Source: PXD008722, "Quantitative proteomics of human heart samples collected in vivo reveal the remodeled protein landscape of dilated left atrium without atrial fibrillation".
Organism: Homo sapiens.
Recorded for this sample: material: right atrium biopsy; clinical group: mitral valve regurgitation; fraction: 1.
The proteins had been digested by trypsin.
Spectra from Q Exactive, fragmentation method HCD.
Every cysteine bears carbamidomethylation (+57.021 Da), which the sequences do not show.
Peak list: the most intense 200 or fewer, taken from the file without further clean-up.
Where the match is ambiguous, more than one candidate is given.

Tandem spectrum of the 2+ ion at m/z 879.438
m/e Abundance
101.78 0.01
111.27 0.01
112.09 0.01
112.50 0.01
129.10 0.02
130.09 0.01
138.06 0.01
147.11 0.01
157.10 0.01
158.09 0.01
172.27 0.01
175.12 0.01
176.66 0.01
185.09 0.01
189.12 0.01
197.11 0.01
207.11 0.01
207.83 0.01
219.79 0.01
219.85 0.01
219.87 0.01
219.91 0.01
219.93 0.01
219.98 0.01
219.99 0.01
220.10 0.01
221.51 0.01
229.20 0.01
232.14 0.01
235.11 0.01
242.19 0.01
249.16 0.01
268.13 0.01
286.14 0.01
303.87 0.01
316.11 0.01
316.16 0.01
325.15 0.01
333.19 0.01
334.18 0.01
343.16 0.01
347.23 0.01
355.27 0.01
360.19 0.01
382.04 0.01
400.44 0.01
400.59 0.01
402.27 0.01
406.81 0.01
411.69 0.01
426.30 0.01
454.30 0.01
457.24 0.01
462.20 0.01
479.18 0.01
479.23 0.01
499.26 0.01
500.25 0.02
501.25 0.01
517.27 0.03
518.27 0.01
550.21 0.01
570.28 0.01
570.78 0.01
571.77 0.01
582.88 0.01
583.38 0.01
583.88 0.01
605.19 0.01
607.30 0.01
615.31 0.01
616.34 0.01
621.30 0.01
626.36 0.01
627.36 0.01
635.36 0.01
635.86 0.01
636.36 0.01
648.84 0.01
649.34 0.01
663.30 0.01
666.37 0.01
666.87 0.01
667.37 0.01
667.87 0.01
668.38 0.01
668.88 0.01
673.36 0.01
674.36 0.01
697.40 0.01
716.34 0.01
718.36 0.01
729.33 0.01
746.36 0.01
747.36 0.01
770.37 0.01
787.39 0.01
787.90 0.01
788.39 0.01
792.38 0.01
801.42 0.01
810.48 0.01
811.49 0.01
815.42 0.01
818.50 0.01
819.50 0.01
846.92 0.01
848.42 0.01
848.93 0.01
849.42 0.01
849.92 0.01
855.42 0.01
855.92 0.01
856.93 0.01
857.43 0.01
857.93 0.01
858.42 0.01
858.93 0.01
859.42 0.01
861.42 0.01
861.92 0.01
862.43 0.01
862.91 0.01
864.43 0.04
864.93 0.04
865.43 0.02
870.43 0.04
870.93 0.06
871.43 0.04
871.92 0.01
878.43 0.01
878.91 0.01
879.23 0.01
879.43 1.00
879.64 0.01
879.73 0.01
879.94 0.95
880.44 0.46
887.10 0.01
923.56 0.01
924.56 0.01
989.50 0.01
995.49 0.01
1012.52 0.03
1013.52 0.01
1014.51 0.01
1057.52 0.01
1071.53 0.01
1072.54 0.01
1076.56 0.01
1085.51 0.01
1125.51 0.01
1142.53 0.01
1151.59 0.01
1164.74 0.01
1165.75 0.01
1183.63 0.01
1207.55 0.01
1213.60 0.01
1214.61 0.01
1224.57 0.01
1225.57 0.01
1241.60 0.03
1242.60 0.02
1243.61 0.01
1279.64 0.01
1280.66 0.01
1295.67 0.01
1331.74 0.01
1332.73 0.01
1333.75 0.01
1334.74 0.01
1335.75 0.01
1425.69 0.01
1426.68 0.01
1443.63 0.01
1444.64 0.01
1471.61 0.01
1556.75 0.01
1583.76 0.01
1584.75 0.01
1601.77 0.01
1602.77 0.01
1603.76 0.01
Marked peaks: R-NH3 immonium (112.09) | a2 (157.10) | y1-NH3 (158.09) | y1 (175.12) | b2 (185.09) | y2 (232.14) | internal-PST-H2O (268.13) | internal-PST (286.14) | y3-NH3 (316.16) | y3 (333.19) | internal-PSTG (343.16) | b4 (462.20) | b8²⁺ (479.23) | y5-H2O (499.26) | y5-NH3 (500.25) | y5-NH3 isotope (501.25) | y5 (517.27) | y5 isotope (518.27) | b10²⁺ (571.77) | y6 (616.34) | b11²⁺ (621.30) | y12²⁺ (648.84) | y12²⁺ isotope (649.34) | y7 (673.36) | y7 isotope (674.36) | a6 (718.36) | b6-NH3 (729.33) | b6 (746.36) | b6 isotope (747.36) | y14²⁺ (787.39) | y14²⁺ isotope (787.90) | y14²⁺ 2nd isotope (788.39) | b15²⁺ (792.38) | y8 (801.42) | precursor-H2O²⁺ (870.43) | precursor-NH3²⁺ (870.93) | precursor-NH3²⁺ isotope (871.43) | precursor-NH3²⁺ 2nd isotope (871.92) | precursor²⁺ (879.43) | precursor²⁺ isotope (879.94) | precursor²⁺ 2nd isotope (880.44) | y10-NH3 (995.49) | y10 (1012.52) | y10 isotope (1013.52) | y10 2nd isotope (1014.51) | a9 (1057.52) | b9 (1085.51) | b10-NH3 (1125.51) | b10 (1142.53) | y11-NH3 (1151.59) | a11 (1213.60) | a11 isotope (1214.61) | b11-NH3 (1224.57) | b11-NH3 isotope (1225.57) | b11 (1241.60) | b11 isotope (1242.60) | b11 2nd isotope (1243.61) | y12-NH3 (1279.64) | b13 (1425.69) | b13 isotope (1426.68) | y14-NH3 (1556.75) | b15 (1583.76)
Best hit: SPSW[Trp->Kynurenin]QRPNQGVPSTGR (high)
Mods: oxidation to kynurenine on W4 | Backbone bonds with an ion: 10 of 15 | Neutral mass: 1756.861 Da | Residues the ladder does not order: S1-P2, S3-W4, Q5-R6, P7-N8, P12-S13